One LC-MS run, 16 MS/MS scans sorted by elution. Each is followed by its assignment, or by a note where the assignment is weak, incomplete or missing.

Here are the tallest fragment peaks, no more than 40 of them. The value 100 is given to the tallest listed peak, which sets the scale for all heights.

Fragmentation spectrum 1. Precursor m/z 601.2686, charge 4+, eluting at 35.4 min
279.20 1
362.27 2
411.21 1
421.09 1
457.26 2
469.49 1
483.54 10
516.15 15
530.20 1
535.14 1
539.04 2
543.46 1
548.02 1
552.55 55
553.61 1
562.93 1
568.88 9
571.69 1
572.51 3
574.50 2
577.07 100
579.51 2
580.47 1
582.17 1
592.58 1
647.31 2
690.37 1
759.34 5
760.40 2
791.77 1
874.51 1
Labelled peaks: 579.51 -> y10^2 | 516.15 -> y14^3 | 759.34 -> b6-H3PO4 | 574.50 -> b10-H3PO4^2 | 483.54 -> y14-H3PO4^3 or y13^3 | 577.07 -> precursor-H3PO4^4 | 760.40 -> b6-H3PO4 isotope
Ranking: {"(+229.16)-GSNSDS(+79.97)PPGHPAPAPS(+79.97)PERR": "80%"}

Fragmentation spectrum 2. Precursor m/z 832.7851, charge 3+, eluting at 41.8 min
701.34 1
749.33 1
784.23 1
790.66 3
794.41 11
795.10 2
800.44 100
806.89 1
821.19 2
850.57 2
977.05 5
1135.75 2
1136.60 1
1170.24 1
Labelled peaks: 800.44 -> precursor-H3PO4^3
Ranking: {"(+229.16)-SS(+79.97)PASK(+229.16)PGSTPSRPSSAK(+229.16)": "10%", "(+229.16)-SSPASK(+229.16)PGSTPSRPS(+79.97)SAK(+229.16)": "10%", "(+229.16)-SSPASK(+229.16)PGST(+79.97)PSRPSSAK(+229.16)": "10%", "(+229.16)-SSPASK(+229.16)PGSTPSRPSS(+79.97)AK(+229.16)": "10%"}
The doubt is over which residue is modified.

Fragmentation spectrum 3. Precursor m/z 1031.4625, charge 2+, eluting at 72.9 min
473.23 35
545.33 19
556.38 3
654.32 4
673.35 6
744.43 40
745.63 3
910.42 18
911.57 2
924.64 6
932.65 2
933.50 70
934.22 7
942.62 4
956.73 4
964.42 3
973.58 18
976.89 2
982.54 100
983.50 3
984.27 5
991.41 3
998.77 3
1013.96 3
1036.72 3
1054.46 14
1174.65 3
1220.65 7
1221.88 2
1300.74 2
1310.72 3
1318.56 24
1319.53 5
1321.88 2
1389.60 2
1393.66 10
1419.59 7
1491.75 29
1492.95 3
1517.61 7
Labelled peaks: 473.23 -> y2 | 654.32 -> y3 | 1054.46 -> y7 | 1318.56 -> y9 | 1389.60 -> y10 | 1517.61 -> y12 | 545.33 -> b3 | 673.35 -> b5 | 744.43 -> b6 | 556.38 -> y3-H3PO4 | 1220.65 -> y9-H3PO4 | 1419.59 -> y12-H3PO4 | 910.42 -> b8-H3PO4 | 991.41 -> b8-NH3 | 1310.72 -> b12-H3PO4 | 1491.75 -> b13-H3PO4 | 982.54 -> precursor-H3PO4^2 | 911.57 -> b8-H3PO4 isotope | 1319.53 -> y9 isotope
Ranking: {"(+229.16)-AEDGAAPS(+79.97)PSSET(+79.97)PK(+229.16)": "98%"}
Monoisotopic mass: 2060.9110 Da
Precursor error: -0.3 ppm
Cleavages seen: 6 of 14
Residues the ladder does not order: A1-D3, G4-A5, P7-S8, P9-E12, P14-K15

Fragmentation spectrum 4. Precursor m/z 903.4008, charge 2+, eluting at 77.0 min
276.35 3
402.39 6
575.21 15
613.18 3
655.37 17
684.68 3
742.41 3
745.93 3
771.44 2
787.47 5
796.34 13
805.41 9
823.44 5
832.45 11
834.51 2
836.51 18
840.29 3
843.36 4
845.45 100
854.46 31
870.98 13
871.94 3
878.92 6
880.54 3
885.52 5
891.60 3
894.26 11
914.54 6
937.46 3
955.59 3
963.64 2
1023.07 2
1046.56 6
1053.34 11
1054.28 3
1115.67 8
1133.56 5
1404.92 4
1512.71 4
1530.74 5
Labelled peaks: 276.35 -> y2 | 575.21 -> y5 | 742.41 -> y6 | 843.36 -> y7 | 1053.34 -> y9 | 402.39 -> b2 | 963.64 -> b7 | 1530.74 -> b12 | 955.59 -> y9-H3PO4 | 655.37 -> b5-H3PO4 | 832.45 -> b6-H2O | 1046.56 -> b8-H2O | 1133.56 -> b9-H3PO4 | 1512.71 -> b12-H2O | 854.46 -> precursor-H3PO4^2 | 894.26 -> precursor-H2O^2 | 1054.28 -> y9 isotope
Ranking: {"(+229.16)-TAPSS(+79.97)PLTS(+79.97)PSDTR": "65%", "(+229.16)-TAPS(+79.97)SPLTS(+79.97)PSDTR": "15%", "(+229.16)-TAPSS(+79.97)PLT(+79.97)SPSDTR": "5%"}
The doubt is over which residue is modified.

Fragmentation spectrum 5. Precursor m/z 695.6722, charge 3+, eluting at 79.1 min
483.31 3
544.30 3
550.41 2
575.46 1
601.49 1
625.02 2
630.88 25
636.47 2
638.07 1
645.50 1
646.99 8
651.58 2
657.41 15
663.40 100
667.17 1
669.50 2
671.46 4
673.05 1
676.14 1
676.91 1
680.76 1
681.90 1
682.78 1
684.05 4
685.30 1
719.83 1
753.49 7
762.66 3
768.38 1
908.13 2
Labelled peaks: 550.41 -> y3 | 671.46 -> b5-H3PO4 | 762.66 -> b12-H3PO4^2
Ranking: {"(+229.16)-T(+79.97)LTSGS(+79.97)RESNISSK(+229.16)": "20%", "(+229.16)-TLT(+79.97)SGS(+79.97)RESNISSK(+229.16)": "15%", "(+229.16)-T(+79.97)LTSGSRES(+79.97)NISSK(+229.16)": "15%", "(+229.16)-TLT(+79.97)SGSRES(+79.97)NISSK(+229.16)": "10%"}
The doubt is over which residue is modified.

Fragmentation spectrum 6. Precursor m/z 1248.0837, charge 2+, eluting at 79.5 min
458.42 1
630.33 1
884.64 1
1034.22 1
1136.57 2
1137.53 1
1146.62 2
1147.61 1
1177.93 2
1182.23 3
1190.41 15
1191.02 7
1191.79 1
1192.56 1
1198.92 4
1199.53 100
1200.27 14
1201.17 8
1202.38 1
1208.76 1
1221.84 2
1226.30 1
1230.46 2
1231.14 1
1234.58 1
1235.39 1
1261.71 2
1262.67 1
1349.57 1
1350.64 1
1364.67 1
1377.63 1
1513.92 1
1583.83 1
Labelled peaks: 630.33 -> y6 | 1146.62 -> y11 | 1349.57 -> b10 | 1136.57 -> b9-H3PO4 | 1364.67 -> b11-H3PO4 | 1199.53 -> precursor-H3PO4^2 | 1137.53 -> b9-H3PO4 isotope | 1147.61 -> y11 isotope | 1350.64 -> b10 isotope
Ranking: {"(+229.16)-EAGLS(+79.97)QSHDDLSNTTATPSVR": "60%", "(+229.16)-EAGLSQS(+79.97)HDDLSNTTATPSVR": "30%"}
The doubt is over which residue is modified.

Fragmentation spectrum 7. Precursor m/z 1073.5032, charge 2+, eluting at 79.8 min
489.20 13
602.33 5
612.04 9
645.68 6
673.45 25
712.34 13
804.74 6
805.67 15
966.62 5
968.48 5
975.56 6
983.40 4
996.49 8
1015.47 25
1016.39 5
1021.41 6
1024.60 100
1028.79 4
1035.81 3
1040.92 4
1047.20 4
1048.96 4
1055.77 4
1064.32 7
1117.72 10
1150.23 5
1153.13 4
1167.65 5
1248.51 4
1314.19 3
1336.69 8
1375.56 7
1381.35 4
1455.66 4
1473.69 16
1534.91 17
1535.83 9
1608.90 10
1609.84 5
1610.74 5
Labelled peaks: 712.34 -> y7 | 983.40 -> y10 | 1473.69 -> y14 | 489.20 -> b3 | 602.33 -> b4 | 673.45 -> b5 | 996.49 -> b8 | 1375.56 -> y14-H3PO4 | 1455.66 -> y14-H2O | 1336.69 -> b12-H3PO4 | 968.48 -> a8 | 1024.60 -> precursor-H3PO4^2
Ranking: {"(+229.16)-SGDLAPPES(+79.97)PSSPGQASPR": "70%", "(+229.16)-SGDLAPPESPSS(+79.97)PGQASPR": "20%"}
The doubt is over which residue is modified.

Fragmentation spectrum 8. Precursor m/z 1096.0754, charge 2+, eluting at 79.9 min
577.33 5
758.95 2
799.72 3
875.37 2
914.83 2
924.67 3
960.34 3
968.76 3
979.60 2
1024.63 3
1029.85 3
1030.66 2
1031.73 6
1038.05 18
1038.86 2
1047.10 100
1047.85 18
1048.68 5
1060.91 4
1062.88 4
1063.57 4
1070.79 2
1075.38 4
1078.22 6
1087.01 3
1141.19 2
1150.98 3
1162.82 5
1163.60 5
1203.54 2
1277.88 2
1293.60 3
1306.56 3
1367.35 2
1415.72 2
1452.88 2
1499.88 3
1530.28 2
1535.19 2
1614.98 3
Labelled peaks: 577.33 -> y4 | 1499.88 -> b9 | 1031.73 -> y6-H2O | 1047.10 -> precursor-H3PO4^2
Ranking: {"(+229.16)-DLTTSS(+79.97)VEK(+229.16)DSGGK(+229.16)": "25%", "(+229.16)-DLTTS(+79.97)SVEK(+229.16)DSGGK(+229.16)": "25%", "(+229.16)-DLTT(+79.97)SSVEK(+229.16)DSGGK(+229.16)": "25%", "(+229.16)-DLT(+79.97)TSSVEK(+229.16)DSGGK(+229.16)": "15%"}
The doubt is over which residue is modified.

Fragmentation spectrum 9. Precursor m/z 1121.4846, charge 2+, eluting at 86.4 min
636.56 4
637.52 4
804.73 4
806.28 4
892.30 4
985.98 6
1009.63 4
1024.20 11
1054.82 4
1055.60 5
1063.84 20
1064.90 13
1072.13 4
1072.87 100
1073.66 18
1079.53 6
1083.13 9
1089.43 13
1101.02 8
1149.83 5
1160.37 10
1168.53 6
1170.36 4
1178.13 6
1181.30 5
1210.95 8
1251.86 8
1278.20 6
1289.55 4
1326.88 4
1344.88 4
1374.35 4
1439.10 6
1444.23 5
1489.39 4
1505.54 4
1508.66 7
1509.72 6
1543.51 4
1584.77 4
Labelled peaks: 1508.66 -> y13 | 636.56 -> b4-H3PO4 | 1072.87 -> precursor-H3PO4^2 | 1509.72 -> y13 isotope
Ranking: {"(+229.16)-HSS(+79.97)LPTES(+79.97)DEDIAPAQR": "30%", "(+229.16)-HS(+79.97)SLPTES(+79.97)DEDIAPAQR": "30%", "(+229.16)-HSS(+79.97)LPT(+79.97)ESDEDIAPAQR": "10%", "(+229.16)-HS(+79.97)SLPT(+79.97)ESDEDIAPAQR": "10%"}
The doubt is over which residue is modified.

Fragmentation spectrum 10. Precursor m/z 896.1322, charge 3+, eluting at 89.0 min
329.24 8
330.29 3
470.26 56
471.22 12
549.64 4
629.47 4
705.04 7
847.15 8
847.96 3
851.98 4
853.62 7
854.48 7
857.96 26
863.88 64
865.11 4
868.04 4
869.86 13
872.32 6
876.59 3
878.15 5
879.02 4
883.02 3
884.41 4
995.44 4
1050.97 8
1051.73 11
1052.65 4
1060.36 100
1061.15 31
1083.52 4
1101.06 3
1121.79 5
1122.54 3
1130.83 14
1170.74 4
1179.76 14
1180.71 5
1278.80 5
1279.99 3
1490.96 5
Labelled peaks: 470.26 -> y4 | 705.04 -> y10^2 | 1051.73 -> y17^2 | 329.24 -> b1 | 995.44 -> b8 | 1278.80 -> b11 | 1490.96 -> b13 | 1130.83 -> y20-H3PO4^2 | 1170.74 -> y20-H2O^2 | 1060.36 -> b17-H3PO4^2 | 1179.76 -> b10 or y20^2 | 863.88 -> precursor-H3PO4^3 | 471.22 -> y4 isotope | 1279.99 -> b11 isotope
Ranking: {"(+229.16)-VPSAPGQESPVPDTK(+229.16)ST(+79.97)PPTR": "60%", "(+229.16)-VPSAPGQESPVPDTK(+229.16)S(+79.97)TPPTR": "15%", "(+229.16)-VPSAPGQESPVPDT(+79.97)K(+229.16)STPPTR": "10%"}
The doubt is over which residue is modified.

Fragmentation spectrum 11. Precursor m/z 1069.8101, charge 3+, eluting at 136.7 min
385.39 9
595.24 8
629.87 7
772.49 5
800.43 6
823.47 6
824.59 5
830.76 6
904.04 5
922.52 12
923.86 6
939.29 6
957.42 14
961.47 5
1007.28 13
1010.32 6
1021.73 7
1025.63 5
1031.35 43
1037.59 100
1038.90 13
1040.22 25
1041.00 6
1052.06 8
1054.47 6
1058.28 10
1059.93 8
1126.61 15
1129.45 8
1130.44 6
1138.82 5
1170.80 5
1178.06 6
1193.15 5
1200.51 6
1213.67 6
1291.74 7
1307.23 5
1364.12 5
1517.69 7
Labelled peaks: 385.39 -> y3 | 957.42 -> y8 | 1129.45 -> y10 | 1193.15 -> y23^2 | 1307.23 -> y25^2 | 595.24 -> b3 | 823.47 -> b5 | 922.52 -> b6 | 1040.22 -> b18^2 | 772.49 -> y7-H3PO4 | 1054.47 -> y9-H2O | 1007.28 -> y19-H2O^2 or y19-NH3^2 | 1031.35 -> y10-H3PO4 or b18-H2O^2 | 1059.93 -> y20^2 or b19-H2O^2 | 1037.59 -> precursor-H3PO4^3 | 1130.44 -> y10 isotope
Ranking: {"(+229.16)-YSDVEVPASVTGHSFASDGDSGTC(+57.02)S(+79.97)PLR": "70%", "(+229.16)-YSDVEVPASVTGHSFASDGDSGT(+79.97)C(+57.02)SPLR": "10%", "(+229.16)-YSDVEVPASVTGHSFASDGDS(+79.97)GTC(+57.02)SPLR": "5%"}
The doubt is over which residue is modified.

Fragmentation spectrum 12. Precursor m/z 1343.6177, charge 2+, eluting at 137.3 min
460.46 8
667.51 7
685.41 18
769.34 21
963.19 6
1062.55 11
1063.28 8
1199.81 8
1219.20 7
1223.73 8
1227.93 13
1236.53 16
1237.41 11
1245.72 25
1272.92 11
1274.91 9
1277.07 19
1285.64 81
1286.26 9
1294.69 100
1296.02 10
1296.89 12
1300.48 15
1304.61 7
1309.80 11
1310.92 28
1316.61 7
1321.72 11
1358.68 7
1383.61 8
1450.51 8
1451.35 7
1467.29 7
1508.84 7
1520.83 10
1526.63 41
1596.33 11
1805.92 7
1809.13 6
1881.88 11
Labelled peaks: 460.46 -> y4 | 769.34 -> y7 | 1199.81 -> y11 | 1526.63 -> y14 | 1358.68 -> b10 | 1508.84 -> y14-H2O | 1805.92 -> y17-H3PO4 | 685.41 -> b5-H3PO4 | 1062.55 -> b8-H3PO4 | 1294.69 -> precursor-H3PO4^2
Ranking: {"(+229.16)-DVATS(+79.97)PIS(+79.97)PTENNTTPPDALTR": "75%", "(+229.16)-DVAT(+79.97)SPIS(+79.97)PTENNTTPPDALTR": "10%"}
The doubt is over which residue is modified.

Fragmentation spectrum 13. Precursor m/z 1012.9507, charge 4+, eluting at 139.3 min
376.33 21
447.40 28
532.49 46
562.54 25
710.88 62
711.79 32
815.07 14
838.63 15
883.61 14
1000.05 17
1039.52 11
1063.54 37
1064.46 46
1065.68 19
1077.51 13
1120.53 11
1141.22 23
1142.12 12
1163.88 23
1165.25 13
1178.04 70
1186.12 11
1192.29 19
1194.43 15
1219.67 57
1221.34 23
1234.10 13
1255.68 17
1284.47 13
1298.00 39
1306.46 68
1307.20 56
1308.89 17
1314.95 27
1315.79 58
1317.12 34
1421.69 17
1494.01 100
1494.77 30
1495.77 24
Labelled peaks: 376.33 -> y1 | 562.54 -> y3 | 838.63 -> y5 | 1063.54 -> y7 | 532.49 -> y7^2 | 1194.43 -> y8 | 710.88 -> y10^2 | 1141.22 -> b20^2 | 1221.34 -> b21^2 | 1494.01 -> b26^2 | 1255.68 -> b22-H2O^2 | 1314.95 -> b24-H3PO4^2 or b23^2
Ranking: {"(+229.16)-GPSSQEDESGGLEDS(+79.97)PDRGAC(+57.02)STPEMPQFESVK(+229.16)": "30%", "(+229.16)-GPSSQEDES(+79.97)GGLEDSPDRGAC(+57.02)STPEMPQFESVK(+229.16)": "20%", "(+229.16)-GPSS(+79.97)QEDESGGLEDSPDRGAC(+57.02)STPEMPQFESVK(+229.16)": "15%", "(+229.16)-GPS(+79.97)SQEDESGGLEDSPDRGAC(+57.02)STPEMPQFESVK(+229.16)": "15%"}
The doubt is over which residue is modified.

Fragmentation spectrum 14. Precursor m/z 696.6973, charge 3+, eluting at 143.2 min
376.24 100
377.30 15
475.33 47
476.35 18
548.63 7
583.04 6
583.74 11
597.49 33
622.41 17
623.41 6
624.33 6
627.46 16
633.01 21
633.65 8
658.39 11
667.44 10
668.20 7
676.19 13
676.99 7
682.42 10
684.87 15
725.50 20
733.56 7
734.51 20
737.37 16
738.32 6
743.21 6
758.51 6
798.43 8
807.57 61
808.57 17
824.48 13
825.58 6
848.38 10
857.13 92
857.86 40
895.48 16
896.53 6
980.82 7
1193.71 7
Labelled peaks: 376.24 -> y1 | 475.33 -> y2 | 622.41 -> y3 | 737.37 -> y4 | 824.48 -> y5 | 895.48 -> y6 | 682.42 -> y12^2 | 1193.71 -> b10 | 597.49 -> b10^2 | 633.01 -> b11^2 | 676.19 -> b12^2 | 807.57 -> b14^2 | 857.13 -> b15^2 | 583.74 -> b11-H3PO4^2 | 627.46 -> b12-H3PO4^2 | 667.44 -> b12-H2O^2 | 684.87 -> b13-H3PO4^2 | 758.51 -> b14-H3PO4^2 | 798.43 -> b14-H2O^2 | 848.38 -> b15-H2O^2 or b15-NH3^2 | 377.30 -> y1 isotope | 476.35 -> y2 isotope | 623.41 -> y3 isotope | 738.32 -> y4 isotope | 825.58 -> y5 isotope | 896.53 -> y6 isotope
Ranking: {"(+229.16)-QS(+79.97)SLPGTGGVASDFVK(+229.16)": "60%", "(+229.16)-QSS(+79.97)LPGTGGVASDFVK(+229.16)": "40%"}
The doubt is over which residue is modified.

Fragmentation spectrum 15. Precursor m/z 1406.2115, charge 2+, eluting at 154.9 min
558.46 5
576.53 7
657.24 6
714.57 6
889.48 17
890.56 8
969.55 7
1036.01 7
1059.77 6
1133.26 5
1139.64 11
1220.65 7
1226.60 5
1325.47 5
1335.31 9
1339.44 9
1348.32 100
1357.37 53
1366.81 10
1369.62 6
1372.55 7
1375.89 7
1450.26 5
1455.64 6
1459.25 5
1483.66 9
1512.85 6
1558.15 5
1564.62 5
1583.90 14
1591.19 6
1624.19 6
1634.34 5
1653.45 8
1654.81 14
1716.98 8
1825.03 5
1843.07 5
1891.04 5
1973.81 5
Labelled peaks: 576.53 -> y3 | 889.48 -> y6 | 969.55 -> b7 | 1139.64 -> b9 | 1226.60 -> b10 | 1583.90 -> b14 | 1654.81 -> b15 | 558.46 -> y3-H2O | 1366.81 -> b12-H2O | 1825.03 -> b17-H3PO4 | 1357.37 -> precursor-H3PO4^2 | 890.56 -> y6 isotope
Ranking: {"(+229.16)-QVQEAIAGISSAAQATS(+79.97)PTDEAK(+229.16)": "85%", "(+229.16)-QVQEAIAGISSAAQAT(+79.97)SPTDEAK(+229.16)": "5%"}
The doubt is over which residue is modified.
Monoisotopic mass: 2810.4105 Da
Precursor error: -0.7 ppm
Cleavages seen: 7 of 22
Residues the ladder does not order: Q1-A7, G8-I9, S11-Q14, T16-S17, P18-D20, E21-K23

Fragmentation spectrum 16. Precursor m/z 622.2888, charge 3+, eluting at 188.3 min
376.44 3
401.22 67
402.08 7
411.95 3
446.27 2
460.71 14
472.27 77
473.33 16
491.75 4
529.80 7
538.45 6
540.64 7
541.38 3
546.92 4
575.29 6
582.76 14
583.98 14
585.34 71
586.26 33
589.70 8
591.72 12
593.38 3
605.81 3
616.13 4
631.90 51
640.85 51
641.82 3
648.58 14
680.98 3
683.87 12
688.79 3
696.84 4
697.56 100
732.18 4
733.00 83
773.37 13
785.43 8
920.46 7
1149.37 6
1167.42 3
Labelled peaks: 401.22 -> y3 | 472.27 -> y4 | 585.34 -> y5 | 785.43 -> y7 | 546.92 -> y9^2 | 582.76 -> y10^2 | 773.37 -> b5 | 920.46 -> b6 | 460.71 -> b6^2 | 540.64 -> b7^2 | 1167.42 -> b8 | 583.98 -> b8^2 | 640.85 -> b9^2 | 697.56 -> b10^2 | 733.00 -> b11^2 | 491.75 -> b7-H3PO4^2 | 1149.37 -> b8-H2O | 575.29 -> b8-H2O^2 | 591.72 -> b9-H3PO4^2 | 631.90 -> b9-H2O^2 | 648.58 -> b10-H3PO4^2 | 683.87 -> b11-H3PO4^2 | 402.08 -> y3 isotope | 586.26 -> y5 isotope
Ranking: {"(+229.16)-SMS(+79.97)SAFC(+57.02)SLLAPER": "50%", "(+229.16)-SMSS(+79.97)AFC(+57.02)SLLAPER": "30%", "(+229.16)-S(+79.97)MSSAFC(+57.02)SLLAPER": "15%"}
The doubt is over which residue is modified.

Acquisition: The sample under study is from Mus musculus. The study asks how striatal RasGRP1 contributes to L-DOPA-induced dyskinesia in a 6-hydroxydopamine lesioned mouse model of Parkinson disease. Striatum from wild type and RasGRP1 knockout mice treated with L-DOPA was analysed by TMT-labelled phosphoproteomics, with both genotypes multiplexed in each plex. Striatum lysed in RIPA, acetone precipitated, reduced/alkylated, trypsin digested, TMT labelled and pooled; phosphopeptides enriched with Fe-NTA; nanoLC on PepMap C18 (240 min gradient), Orbitrap Fusion SPS-MS3. Conditions of this sample: material: striatum; treatment: L-DOPA; extract: phosphopeptide enrichment (Fe-NTA). Enzymatic digestion was performed using trypsin. Mass spectrometer Orbitrap Fusion, fragmentation CID. Fragment masses are of low resolution, good to about 0.5 m/z.